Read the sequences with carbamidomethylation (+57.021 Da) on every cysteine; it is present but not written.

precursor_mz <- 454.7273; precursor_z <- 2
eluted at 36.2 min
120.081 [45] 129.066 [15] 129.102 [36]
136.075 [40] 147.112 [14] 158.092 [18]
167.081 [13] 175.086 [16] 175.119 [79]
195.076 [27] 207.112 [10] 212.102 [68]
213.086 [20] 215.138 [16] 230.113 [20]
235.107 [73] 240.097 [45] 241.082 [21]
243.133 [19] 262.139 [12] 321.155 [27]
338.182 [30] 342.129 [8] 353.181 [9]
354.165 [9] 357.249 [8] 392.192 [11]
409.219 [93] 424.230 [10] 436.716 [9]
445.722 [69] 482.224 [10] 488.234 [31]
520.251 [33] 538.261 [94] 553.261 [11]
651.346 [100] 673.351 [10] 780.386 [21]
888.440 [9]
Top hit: QELEAYR
P(correct): 0.99
Modified residues: none
Chemical formula: C39H61N11O14
Theoretical neutral mass: 907.4399 Da
Matched intensity: 71%
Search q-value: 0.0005
Protein match: Syndetin (VPS50, Q96JG6)
Position in protein: 84-90
Species: Homo sapiens
Measured neutral mass: 907.440 Da
Specificity: one end was not made by the enzyme
Residues whose order the peaks leave open: none
Ion assignments:
mz,ion
136.075,imm Y
158.092,y1-NH3
175.119,y1
207.112,int(AY-CO)
215.138,int(EL-CO)
230.113,a2
235.107,int(AY)
240.097,b2-H2O
241.082,b2-NH3
243.133,int(EL)
321.155,y2-NH3
338.182,y2
353.181,b3-H2O
354.165,b3-NH3
392.192,y3-NH3
409.219,y3
445.722,precursor-H2O^2
482.224,b4-H2O
520.251,y4-H2O
538.261,y4
553.261,b5-H2O
651.346,y5
780.386,y6

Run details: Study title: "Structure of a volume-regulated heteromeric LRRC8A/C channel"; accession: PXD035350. Species in the dataset: Homo sapiens and Mus musculus. For digestion, trypsin was used. Spectra were acquired on Orbitrap Exploris 480.